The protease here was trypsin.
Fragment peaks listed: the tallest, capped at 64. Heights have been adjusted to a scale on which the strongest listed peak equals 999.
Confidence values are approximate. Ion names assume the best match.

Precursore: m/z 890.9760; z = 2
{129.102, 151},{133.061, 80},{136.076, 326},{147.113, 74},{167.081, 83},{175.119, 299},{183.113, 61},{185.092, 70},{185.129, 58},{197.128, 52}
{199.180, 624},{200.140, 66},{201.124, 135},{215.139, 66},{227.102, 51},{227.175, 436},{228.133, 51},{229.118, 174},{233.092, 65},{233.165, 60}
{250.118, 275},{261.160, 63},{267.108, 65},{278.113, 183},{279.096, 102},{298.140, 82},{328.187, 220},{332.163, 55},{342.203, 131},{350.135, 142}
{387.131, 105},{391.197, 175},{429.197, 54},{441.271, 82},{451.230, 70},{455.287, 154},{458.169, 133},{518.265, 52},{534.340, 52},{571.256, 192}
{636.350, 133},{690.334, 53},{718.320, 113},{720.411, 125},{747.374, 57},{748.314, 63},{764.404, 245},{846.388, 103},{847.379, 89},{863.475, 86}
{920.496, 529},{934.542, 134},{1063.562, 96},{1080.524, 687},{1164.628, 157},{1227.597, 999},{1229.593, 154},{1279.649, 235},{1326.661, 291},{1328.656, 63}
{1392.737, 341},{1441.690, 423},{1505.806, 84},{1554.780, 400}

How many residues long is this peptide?
It has 15 residues.

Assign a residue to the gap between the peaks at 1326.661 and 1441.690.
The spacing of 115.029 matches aspartate (D), whose residue mass is 115.027.

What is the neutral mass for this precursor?
Computed: 1779.937 Da. Method: (m/z − 1.00728) × 2.

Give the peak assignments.
1227.597	y10
1080.524	y9
199.180	a2
920.496	y8
227.175	b2
1441.690	y12
1554.780	y13
175.119	y1
1326.661	y11
764.404	y6
328.187	int. LDV
229.118	int. LD
455.287	b4
201.124	int. LD-CO
636.350	y5
342.203	int. ILD
863.475	y7
441.271	int. ILDV
200.140	int. VQ-CO
747.374	y6-NH3
228.133	int. VQ

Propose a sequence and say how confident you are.
LILDVFC(cam)GVQTNFVR
Chance of being right: 99%

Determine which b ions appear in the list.
b2 and b4.

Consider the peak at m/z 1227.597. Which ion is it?
The m/z 1227.597 peak is y10, meaning the last 10 residues (FCGVQTNFVR), charge 1+.

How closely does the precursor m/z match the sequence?
Theoretical m/z = 890.9744, thus error = +1.8 ppm.